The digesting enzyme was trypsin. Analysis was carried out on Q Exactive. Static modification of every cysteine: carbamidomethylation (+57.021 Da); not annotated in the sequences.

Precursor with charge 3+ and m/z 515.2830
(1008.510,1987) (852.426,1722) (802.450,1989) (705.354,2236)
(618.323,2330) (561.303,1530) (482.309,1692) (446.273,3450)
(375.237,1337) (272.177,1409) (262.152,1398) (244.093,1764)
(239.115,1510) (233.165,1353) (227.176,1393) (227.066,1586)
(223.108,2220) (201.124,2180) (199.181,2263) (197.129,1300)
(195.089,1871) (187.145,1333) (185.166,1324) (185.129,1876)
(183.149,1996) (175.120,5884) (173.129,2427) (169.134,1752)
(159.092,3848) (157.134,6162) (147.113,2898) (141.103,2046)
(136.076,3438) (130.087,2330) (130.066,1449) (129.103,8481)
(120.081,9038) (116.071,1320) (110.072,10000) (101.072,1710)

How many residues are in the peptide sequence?
Number of residues: 15.

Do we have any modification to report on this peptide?
Nope.

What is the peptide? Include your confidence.
  ALLTHGVFSGDAISR, 0.99

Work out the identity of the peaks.
y1 (175.12), y2 (262.15), y3 (375.24), y4 (446.27), y5 (561.30), y6 (618.32), y7 (705.35), y8 (852.43), y10 (1008.51), b2 (185.13), a2 (157.13), internal IS-CO (173.13), internal HG (195.09), internal LL-CO (199.18), internal IS (201.12), internal LL (227.18), internal TH (239.12), internal GDA (244.09), imm(H) (110.07), imm(F) (120.08)

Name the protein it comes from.
ribose-phosphate diphosphokinase (NCU01786, Q1K4Q8), residues 341 to 355.

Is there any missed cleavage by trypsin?
No missed sites.

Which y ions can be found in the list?
y1, y2, y3, y4, y5, y6, y7, y8 and y10.

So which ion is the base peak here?
The peak at m/z 110.072 belongs to imm(H), i.e. the immonium ion of histidine.